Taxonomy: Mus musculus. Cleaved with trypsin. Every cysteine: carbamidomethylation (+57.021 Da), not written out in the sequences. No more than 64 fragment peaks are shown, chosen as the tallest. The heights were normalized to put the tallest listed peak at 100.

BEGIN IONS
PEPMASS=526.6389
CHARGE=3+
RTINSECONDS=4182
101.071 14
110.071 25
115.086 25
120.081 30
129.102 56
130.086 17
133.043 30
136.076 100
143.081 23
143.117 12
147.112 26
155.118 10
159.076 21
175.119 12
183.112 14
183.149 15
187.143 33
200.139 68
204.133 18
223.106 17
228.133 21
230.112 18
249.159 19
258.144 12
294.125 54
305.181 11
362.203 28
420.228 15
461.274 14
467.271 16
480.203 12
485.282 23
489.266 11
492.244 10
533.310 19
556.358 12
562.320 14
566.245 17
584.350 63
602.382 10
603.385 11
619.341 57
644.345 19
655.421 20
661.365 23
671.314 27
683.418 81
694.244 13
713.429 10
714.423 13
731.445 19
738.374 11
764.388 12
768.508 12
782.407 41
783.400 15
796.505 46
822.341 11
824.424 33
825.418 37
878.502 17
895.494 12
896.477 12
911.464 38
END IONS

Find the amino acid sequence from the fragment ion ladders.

The precursor has m/z 526.6389 and charge 3+, which gives a neutral mass of 1576.895 Da.

Reading the y ions from the C-terminus, with water plus a proton (19.018) as the start:
y1 147.112: +128.094 = K
y2 204.133: +57.021 = G
y3 305.181: +101.048 = T
y4 362.203: +57.022 = G
y5 461.274: +99.071 = V
y6 562.320: +101.046 = T
y7 619.341: +57.021 = G
y8 782.407: +163.066 = Y
y9 895.494: +113.087 = L/I
Intact peptide (MH+) less the final y ion: 682.41 = a gap of unknown composition

b ions: N-terminus first, starting mass one proton (1.007):
b ion 485.282: +484.275 = a gap of unknown composition
b ion 584.350: +99.068 = V
b ion 683.418: +99.068 = V
b ion 796.505: +113.087 = L/I

So far the sequence reads {484.275}VVLYGTVGTGK, with masses in place of the unread parts. I and L are not distinguished.

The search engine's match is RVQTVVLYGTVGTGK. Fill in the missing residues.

RVQT accounts for the 484.275 gap (calc. 484.276).
Its calculated mass is 1576.894 Da, and the precursor gives 1576.895.

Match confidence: firm
Fragment ions:
| m/z | ion |
|---|---|
| 101.071 | immonium Q |
| 120.081 | b(2)-NH3²⁺ |
| 129.102 | y(1)-H2O |
| 130.086 | y(1)-NH3 |
| 136.076 | immonium Y |
| 147.112 | y(1) |
| 204.133 | y(2) |
| 258.144 | internal-GTV |
| 305.181 | y(3) |
| 362.203 | y(4) |
| 461.274 | y(5) |
| 467.271 | b(4)-H2O |
| 485.282 | b(4) |
| 489.266 | y(10)-NH3²⁺ |
| 556.358 | a(5) |
| 562.320 | y(6) |
| 584.350 | b(5) |
| 619.341 | y(7) |
| 655.421 | a(6) |
| 683.418 | b(6) |
| 764.388 | y(8)-H2O |
| 768.508 | a(7) |
| 782.407 | y(8) |
| 796.505 | b(7) |
| 895.494 | y(9) |
Likely also present: TGAVYLCPLTAHKDDCER (4+), giving b(2) 159.076, y(1) 175.119, b(3) 230.112, b(5) 492.244, y(5) 694.244, y(6) 822.341